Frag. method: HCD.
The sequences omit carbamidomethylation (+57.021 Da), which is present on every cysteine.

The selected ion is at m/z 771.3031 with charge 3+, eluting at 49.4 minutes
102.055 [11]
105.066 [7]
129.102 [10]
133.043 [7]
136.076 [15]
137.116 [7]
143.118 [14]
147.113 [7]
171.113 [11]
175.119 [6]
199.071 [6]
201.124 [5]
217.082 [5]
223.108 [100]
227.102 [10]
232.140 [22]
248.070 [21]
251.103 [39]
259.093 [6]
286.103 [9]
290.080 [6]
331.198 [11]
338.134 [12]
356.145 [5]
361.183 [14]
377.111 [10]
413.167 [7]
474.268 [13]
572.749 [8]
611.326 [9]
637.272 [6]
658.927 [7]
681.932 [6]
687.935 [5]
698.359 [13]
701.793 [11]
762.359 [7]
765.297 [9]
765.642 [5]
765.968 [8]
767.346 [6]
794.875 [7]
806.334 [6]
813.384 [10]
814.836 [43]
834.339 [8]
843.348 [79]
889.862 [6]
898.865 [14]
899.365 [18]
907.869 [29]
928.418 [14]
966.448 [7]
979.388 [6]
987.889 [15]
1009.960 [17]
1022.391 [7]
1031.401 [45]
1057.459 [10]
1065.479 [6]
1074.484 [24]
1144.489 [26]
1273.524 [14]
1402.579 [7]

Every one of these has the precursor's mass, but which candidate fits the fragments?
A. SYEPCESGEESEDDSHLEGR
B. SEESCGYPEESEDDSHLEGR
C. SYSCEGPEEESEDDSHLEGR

C = SYSCEGPEEESEDDSHLEGR. A count of matched b and y ions gives 17 for A, 16 for B and 22 for C.

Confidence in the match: 99%
Interpreted peaks: 102.055 -> immonium E | 133.043 -> immonium C(cam) | 136.076 -> immonium Y | 175.119 -> y1 | 199.071 -> internal ES-H2O | 217.082 -> internal ES | 223.108 -> a2 | 227.102 -> internal PE | 232.140 -> y2 | 248.070 -> internal SC | 251.103 -> b2 | 259.093 -> internal EE | 290.080 -> internal CE | 338.134 -> b3 | 356.145 -> internal PEE | 361.183 -> y3 | 377.111 -> internal SCE | 413.167 -> internal EGPE | 474.268 -> y4 | 572.749 -> y10++ | 611.326 -> y5 | 637.272 -> y11++ | 658.927 -> y17+++ | 687.935 -> y18+++ | 698.359 -> y6 | 701.793 -> y12++ | 765.297 -> parent-H2O+++ | 806.334 -> y14-NH3++ | 813.384 -> y7 | 814.836 -> y14++ | 834.339 -> y15-H2O++ | 843.348 -> y15++ | 898.865 -> y16-H2O++ | 899.365 -> y16-NH3++ | 907.869 -> y16++ | 928.418 -> y8 | 987.889 -> y17++ | 1022.391 -> y18-H2O++ | 1031.401 -> y18++ | 1057.459 -> y9 | 1144.489 -> y10 | 1273.524 -> y11 | 1402.579 -> y12